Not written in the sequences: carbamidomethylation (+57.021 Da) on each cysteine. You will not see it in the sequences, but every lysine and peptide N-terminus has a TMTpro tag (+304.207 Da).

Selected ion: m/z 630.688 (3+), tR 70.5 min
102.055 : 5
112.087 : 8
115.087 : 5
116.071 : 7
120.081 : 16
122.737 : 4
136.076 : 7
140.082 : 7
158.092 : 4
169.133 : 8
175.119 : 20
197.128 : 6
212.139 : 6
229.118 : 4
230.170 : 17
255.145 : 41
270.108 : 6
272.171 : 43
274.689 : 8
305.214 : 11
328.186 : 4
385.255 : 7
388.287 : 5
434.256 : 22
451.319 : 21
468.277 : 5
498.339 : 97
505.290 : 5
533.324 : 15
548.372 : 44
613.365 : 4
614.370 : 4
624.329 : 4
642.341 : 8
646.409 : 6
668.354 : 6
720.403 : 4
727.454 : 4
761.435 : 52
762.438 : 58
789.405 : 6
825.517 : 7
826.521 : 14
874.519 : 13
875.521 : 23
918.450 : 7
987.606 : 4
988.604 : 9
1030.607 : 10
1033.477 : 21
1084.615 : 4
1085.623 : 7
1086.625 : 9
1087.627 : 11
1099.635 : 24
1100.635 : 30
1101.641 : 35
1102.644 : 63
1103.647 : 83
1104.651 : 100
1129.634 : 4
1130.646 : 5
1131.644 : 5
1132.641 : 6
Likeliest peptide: YSSFEDPVIPK
ID confidence: almost certain
Molecular formula: C76[13C]14H138N14[15N]4O25; Explained intensity: 18%; Cleavages seen: 7 of 10; Precursor neutral mass: 1889.042 Da; Order not shown by the fragments: P7-I9
Annotation:
m/z 102.06: imm E
m/z 120.08: imm F
m/z 136.08: imm Y
m/z 274.69: y2++
m/z 305.21: tag ion
m/z 451.32: y1
m/z 468.28: b1
m/z 548.37: y2
m/z 624.33: b3-H2O
m/z 642.34: b3
m/z 789.41: b4
m/z 918.45: b5
m/z 1033.48: b6
m/z 1084.62: y7-NH3
m/z 1101.64: y7
Probable second peptide in the scan: EVIDIIPR, charge 2, m/z 629.89; its peaks: y1 175.12, y2 272.17, y3 385.26, y4 498.34, b2 533.32, y5 613.37, b3 646.41, b4 761.44, y7 825.52, b5 874.52, b6 987.61

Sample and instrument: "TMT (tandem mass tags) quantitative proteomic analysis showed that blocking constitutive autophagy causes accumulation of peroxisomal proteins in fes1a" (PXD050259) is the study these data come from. Sample organism: Arabidopsis thaliana. The sample: material: seedlings; medium: MS solid medium. The protease used was trypsin. Spectra from Q Exactive HF, fragmentation method HCD.